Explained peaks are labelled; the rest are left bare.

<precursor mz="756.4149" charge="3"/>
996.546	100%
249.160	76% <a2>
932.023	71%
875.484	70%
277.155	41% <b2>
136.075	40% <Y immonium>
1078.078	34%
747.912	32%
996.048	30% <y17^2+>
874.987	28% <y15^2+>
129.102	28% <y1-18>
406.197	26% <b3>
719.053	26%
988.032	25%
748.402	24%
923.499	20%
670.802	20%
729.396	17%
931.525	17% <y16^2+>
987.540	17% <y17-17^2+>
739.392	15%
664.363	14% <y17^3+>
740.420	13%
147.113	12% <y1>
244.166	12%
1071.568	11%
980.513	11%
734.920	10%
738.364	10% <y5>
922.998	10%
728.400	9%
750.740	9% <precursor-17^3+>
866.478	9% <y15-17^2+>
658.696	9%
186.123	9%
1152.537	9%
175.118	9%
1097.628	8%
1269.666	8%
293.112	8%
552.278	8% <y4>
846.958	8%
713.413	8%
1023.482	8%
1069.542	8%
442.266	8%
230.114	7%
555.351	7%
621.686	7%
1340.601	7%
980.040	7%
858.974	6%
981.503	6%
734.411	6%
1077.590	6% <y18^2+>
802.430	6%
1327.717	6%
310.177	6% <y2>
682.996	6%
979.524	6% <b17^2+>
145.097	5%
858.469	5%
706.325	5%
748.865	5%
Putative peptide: LYELGGTRKGLVNKWNQYK [firm, 99%]
Modifications: none
Formula: C104H163N29O28
Calculated monoisotopic mass: 2266.2222 Da
Precursor mass error: +0.3 ppm
Matched intensity: 35%
Cleavages seen: 8 of 18
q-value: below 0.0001
Source protein: NADH-quinone oxidoreductase subunit I (nuoI, B2ULY5)
Protein's organism: Akkermansia muciniphila
Measured neutral mass: 2266.223 Da
Order taken from the database: G5-K14, N16-Q17

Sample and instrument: Sample organism: Akkermansia muciniphila ATCC BAA-835. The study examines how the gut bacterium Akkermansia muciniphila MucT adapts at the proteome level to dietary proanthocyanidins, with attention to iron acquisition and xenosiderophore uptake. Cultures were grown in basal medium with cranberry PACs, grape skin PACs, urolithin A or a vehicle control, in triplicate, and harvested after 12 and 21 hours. Recorded for this sample: strain: MucT (ATCC BAA-835); material: cells; medium: basal medium; treatment: vehicle control; time: 21 h. The digest was prepared with trypsin. MS instrument: Orbitrap Exploris 480 | fragmentation: HCD.